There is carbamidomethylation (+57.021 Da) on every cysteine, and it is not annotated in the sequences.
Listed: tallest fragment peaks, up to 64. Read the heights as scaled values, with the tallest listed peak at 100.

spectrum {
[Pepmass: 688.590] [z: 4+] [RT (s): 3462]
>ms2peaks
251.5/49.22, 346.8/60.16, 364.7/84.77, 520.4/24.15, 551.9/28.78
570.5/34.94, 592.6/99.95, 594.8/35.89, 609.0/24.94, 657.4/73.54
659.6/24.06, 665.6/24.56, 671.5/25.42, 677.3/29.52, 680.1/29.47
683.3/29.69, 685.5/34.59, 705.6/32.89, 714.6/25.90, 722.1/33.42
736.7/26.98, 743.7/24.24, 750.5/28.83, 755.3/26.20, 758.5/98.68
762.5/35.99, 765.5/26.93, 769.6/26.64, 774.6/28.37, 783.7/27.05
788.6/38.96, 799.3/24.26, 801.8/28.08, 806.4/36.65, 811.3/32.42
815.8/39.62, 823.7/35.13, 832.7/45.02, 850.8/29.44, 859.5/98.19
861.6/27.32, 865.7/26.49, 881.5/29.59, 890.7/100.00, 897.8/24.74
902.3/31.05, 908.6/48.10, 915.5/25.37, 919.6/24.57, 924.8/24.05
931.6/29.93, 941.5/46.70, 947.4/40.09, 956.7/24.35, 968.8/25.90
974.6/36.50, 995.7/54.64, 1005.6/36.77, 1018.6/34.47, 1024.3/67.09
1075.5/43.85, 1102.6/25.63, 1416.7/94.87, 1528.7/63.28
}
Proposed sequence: HLIPMIGPVEHPVDEDLTTSYMEK
Confidence: 0.99
Modified residues: none | Formula: C122H191N29O39S2 | Explained intensity: 34% | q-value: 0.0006 | Protein match: Synaptopodin 2-like protein (SYNPO2L, A0A6J0TH30) | Species: Pogona vitticeps | Observed mass: 2750.331 Da
Assignments: 570.5 (y4); 657.4 (y5); 758.5 (y6); 859.5 (y7); 609.0 (y10++); 897.8 (y15++); 995.7 (y17++); 1024.3 (y18++); 683.3 (y18+++); 592.6 (b5); 705.6 (b6); 762.5 (b7); 890.7 (b16++); 665.6 (b18+++); 881.5 (b16-H2O++); 947.4 (b17++ or y16++)

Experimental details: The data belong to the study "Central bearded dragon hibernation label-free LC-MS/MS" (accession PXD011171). Biological source: Pogona vitticeps. The study profiles transcriptome and proteome changes across the hibernation season in a reptile, the central bearded dragon. Brain, heart and skeletal muscle were taken from three male animals per time point; proteomics compared late hibernation with 2 months post-arousal using label-free quantification. Digestion: trypsin. Mass spectrometer: Orbitrap Fusion Lumos. Fragment tolerance: 0.5 m/z.